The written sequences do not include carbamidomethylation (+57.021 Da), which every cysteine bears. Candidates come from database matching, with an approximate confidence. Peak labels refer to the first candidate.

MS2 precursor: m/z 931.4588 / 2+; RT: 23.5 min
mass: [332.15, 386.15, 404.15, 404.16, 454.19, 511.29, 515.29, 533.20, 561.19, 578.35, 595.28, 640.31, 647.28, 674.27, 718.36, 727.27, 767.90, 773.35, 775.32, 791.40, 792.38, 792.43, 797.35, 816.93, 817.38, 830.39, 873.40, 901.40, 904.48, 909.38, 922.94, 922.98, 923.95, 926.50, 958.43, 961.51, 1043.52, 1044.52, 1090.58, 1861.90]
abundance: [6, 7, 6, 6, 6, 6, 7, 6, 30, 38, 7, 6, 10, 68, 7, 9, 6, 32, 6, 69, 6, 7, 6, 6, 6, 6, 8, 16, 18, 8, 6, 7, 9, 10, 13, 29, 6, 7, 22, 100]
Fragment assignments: 595.28 is y5, 791.40 is y7, 904.48 is y8, 961.51 is y9, 816.93 is y14 2+, 561.19 is b5, 674.27 is b6, 773.35 is b7, 901.40 is b8, 958.43 is b9, 533.20 is a5, 922.94 is precursor-NH3 2+, 1861.90 is precursor
Proposed peptide: DGGW(ox)EIVQGLPVDAFSR
Probability: 0.70
Precursor neutral mass: 1860.903 Da

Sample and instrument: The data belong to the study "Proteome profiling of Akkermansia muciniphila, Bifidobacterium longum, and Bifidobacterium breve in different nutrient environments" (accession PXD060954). The sample under study is from Akkermansia muciniphila ATCC BAA-835. Sample details: strain: ATCC BAA-835; treatment: monoculture; medium: BHI base medium; material: cell pellet; time: 24 h. Protease used: trypsin. The instrument was timsTOF Pro.